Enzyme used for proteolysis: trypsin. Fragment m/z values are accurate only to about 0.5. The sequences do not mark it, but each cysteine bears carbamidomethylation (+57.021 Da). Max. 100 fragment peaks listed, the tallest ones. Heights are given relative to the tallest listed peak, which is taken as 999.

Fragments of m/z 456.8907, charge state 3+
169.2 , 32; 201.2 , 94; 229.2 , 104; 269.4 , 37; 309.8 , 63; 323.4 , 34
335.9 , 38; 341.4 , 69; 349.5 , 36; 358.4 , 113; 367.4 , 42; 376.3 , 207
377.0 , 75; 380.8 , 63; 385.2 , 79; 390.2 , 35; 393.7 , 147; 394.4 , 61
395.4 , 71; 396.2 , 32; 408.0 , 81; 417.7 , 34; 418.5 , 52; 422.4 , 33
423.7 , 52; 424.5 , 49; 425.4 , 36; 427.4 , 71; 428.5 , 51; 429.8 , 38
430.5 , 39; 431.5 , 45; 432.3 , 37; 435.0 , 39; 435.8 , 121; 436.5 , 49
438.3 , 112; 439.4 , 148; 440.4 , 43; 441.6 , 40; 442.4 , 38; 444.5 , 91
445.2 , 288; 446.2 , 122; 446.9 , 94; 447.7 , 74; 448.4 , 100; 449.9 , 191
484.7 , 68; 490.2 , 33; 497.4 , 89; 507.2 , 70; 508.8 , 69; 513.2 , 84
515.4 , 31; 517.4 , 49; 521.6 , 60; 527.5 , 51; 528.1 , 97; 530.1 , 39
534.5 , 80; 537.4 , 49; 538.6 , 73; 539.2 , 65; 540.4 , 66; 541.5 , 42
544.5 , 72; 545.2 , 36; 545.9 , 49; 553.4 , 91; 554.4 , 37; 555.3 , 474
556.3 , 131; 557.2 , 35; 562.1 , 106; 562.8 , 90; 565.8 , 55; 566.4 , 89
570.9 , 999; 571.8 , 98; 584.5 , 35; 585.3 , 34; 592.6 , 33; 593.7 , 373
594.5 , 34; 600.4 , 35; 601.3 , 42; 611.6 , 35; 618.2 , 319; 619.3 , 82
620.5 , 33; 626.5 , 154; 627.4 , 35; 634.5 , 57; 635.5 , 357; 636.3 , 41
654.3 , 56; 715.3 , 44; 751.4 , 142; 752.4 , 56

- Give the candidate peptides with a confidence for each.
  1) VEM[Oxidation]NQPVVDGHK (prob. 99%)

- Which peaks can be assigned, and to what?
  y_5 555.3, y_6 654.3, y_7 751.4, y_9²⁺ 497.4, y_10²⁺ 570.9, y_11²⁺ 635.5, b_2 229.2, b_4 490.2, b_5 618.2, b_6 715.3, b_6²⁺ 358.4, b_7²⁺ 408.0, y_4-H2O 438.3, b_8-H2O²⁺ 448.4, b_10-H2O²⁺ 534.5, a_2 201.2, y_7²⁺ or b_3 376.3, y_5 iso1 556.3, b_5 iso1 619.3, y_7 iso1 752.4

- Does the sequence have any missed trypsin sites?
  None present.

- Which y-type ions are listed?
  y5, y6, y7, y9, y10 and y11.

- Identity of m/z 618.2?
  The signal at m/z 618.2 corresponds to b_5, namely the first 5 residues (VEMNQ), charge 1+.

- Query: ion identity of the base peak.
  The signal at m/z 570.9 is annotated y_10²⁺: the last 10 residues (MNQPVVDGHK), charge 2+.